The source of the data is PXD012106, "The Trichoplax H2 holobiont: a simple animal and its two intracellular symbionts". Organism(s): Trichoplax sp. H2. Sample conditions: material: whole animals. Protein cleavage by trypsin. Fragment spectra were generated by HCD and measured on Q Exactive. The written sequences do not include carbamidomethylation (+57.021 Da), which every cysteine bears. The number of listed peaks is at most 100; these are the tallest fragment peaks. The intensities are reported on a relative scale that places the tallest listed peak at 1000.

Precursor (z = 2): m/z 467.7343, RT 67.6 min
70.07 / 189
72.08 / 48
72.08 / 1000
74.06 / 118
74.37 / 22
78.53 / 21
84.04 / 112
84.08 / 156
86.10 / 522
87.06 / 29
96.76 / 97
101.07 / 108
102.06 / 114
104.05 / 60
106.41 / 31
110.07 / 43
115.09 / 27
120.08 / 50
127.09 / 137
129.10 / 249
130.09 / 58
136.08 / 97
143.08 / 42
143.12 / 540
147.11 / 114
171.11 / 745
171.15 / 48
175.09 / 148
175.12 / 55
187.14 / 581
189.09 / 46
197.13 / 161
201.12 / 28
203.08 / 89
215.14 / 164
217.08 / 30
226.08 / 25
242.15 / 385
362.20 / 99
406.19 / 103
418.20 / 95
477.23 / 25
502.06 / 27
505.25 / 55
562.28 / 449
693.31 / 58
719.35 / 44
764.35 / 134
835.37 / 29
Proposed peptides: {"VAAMGVACR": 0.99}
Modified residues: only the fixed ones
Calculated mass: 933.4524 Da
Mass error: +1.7 ppm
Explained intensity: 52%
Bonds covered: 7 of 8
Source protein: ERAP1-like C-terminal domain-containing protein (TRIADDRAFT_55462, B3RUY9)
Interpreted peaks: 175.12 is y1, 406.19 is y3, 505.25 is y4, 562.28 is y5, 693.31 is y6, 764.35 is y7, 418.20 is y8++, 171.11 is b2, 242.15 is b3, 143.12 is a2, 115.09 is AA-CO internal, 143.08 is AA internal, 175.09 is AM-CO internal, 203.08 is AM internal, 72.08 is imm V, 104.05 is imm M